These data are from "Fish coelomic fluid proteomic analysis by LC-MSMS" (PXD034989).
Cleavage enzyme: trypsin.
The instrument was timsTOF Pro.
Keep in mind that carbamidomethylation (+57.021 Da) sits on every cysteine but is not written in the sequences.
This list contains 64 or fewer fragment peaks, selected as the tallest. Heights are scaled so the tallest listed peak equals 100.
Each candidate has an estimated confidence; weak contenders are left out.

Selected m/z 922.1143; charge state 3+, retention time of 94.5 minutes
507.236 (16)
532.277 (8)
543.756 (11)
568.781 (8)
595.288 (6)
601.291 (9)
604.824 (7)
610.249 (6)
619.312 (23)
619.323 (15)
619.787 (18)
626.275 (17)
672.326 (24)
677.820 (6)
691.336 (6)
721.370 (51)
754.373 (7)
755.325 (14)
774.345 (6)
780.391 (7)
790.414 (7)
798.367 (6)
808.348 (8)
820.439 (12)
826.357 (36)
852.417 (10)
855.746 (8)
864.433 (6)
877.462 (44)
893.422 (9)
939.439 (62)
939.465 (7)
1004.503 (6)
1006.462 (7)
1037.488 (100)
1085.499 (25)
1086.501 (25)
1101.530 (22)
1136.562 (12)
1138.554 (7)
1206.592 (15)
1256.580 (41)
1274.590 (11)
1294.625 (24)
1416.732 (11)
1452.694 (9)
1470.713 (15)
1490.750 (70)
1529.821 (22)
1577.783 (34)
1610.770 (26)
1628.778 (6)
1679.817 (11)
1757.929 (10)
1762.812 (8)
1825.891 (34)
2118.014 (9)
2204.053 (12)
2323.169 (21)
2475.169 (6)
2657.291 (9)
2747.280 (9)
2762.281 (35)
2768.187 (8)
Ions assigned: 507.236: y5, 721.370: y7 +TL, 820.439: y8 +V, 877.462: y9 +G, 1037.488: y10 +C, 1136.562: y11 +V, 568.781: y11++, 1294.625: y13 +SA, 1490.750: y15 +PV, 1577.783: y16 +S, 1825.891: y18 +FT, 626.275: b6, 755.325: b7 +E, 826.357: b8 +A, 939.439: b9 +I, 1086.501: b10 +F, 1274.590: b12 +TS, 1470.713: b14 +PV, 1628.778: b16 +SA, 595.288: y12-H2O++, 780.391: y16-H2O++, 808.348: b8-H2O, 1256.580: b12-H2O, 1452.694: b14-H2O, 1610.770: b16-H2O, 798.367: a8
Interpretation: GPDQDIEAIFTSPVSAVCGVTLDTSGK - 99%
Molecular formula: C118H190N30O44S | Monoisotopic mass: 2763.3273 Da | Error: -2.2 ppm | Cleavages seen: 14 of 26 | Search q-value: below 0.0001 | Precursor neutral mass: 2763.321 Da